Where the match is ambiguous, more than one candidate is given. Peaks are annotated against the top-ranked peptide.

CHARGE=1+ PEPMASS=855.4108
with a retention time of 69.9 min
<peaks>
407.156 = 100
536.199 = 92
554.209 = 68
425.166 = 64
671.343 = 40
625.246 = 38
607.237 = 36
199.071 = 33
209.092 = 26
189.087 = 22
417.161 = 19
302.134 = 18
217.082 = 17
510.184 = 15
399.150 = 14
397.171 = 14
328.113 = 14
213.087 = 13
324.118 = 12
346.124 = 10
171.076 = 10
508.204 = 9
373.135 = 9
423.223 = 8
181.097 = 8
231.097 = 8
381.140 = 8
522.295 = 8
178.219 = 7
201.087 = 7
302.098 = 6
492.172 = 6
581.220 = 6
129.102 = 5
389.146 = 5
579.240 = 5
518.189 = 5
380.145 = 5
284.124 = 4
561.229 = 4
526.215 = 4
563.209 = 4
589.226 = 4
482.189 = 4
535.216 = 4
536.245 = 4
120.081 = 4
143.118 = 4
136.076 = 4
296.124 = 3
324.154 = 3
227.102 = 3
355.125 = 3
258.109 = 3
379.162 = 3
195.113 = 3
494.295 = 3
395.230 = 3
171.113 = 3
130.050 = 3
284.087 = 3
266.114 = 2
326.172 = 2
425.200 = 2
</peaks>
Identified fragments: 209.092 (b2) | 324.118 (b3) | 425.166 (b4) | 554.209 (b5) | 625.246 (b6) | 407.156 (b4-H2O) | 536.199 (b5-H2O) | 607.237 (b6-H2O) | 181.097 (a2) | 296.124 (a3) | 397.171 (a4) | 526.215 (a5) | 143.118 (int AV-CO) | 171.113 (int AV) | 189.087 (int DT-CO) | 199.071 (int DT-H2O) | 201.087 (int EA) | 213.087 (int PD) | 217.082 (int DT) | 231.097 (int TE) | 284.124 (int TEA-H2O) | 302.134 (int TEA) | 328.113 (int DTE-H2O) | 346.124 (int DTE) | 417.161 (int DTEA)
Candidate: (pyro)-QPDTEAVL
ID confidence: 0.99
Molecular formula: C37H58N8O15 | Mass error: +1.6 ppm | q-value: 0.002 | Species: Homo sapiens | Precursor neutral mass: 854.404 Da

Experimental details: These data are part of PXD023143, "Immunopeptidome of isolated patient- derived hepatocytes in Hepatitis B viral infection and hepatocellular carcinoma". Species of origin: Homo sapiens. Experimental condition: extract: HLA-I bound peptides (immunoprecipitation). No protease step here; the peptides were measured undigested. Mass spectrometer: Orbitrap Fusion Lumos. Fragmentation method: HCD.